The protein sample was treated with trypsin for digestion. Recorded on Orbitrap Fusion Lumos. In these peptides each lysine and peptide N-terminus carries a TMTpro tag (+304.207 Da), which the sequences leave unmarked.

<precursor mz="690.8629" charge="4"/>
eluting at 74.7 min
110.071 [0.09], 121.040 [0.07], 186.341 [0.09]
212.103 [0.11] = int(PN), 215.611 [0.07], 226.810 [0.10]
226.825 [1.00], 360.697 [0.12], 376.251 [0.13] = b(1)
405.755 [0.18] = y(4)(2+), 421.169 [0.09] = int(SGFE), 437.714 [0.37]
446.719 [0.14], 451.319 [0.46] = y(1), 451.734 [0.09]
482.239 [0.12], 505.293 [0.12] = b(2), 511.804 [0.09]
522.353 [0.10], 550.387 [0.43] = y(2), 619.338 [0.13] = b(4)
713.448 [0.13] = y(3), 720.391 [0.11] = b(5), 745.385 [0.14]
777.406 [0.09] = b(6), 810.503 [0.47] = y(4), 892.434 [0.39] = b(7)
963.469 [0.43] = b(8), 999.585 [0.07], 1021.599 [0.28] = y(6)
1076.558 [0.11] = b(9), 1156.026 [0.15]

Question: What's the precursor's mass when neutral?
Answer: M = (m/z − 1.00728) × 4 = 2759.422 Da.

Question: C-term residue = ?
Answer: That is lysine (K).

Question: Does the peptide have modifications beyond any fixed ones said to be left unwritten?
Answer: None.

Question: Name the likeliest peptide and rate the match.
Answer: AEGGTGDAISGFEGSVPNPYVK
Probability correct: 99%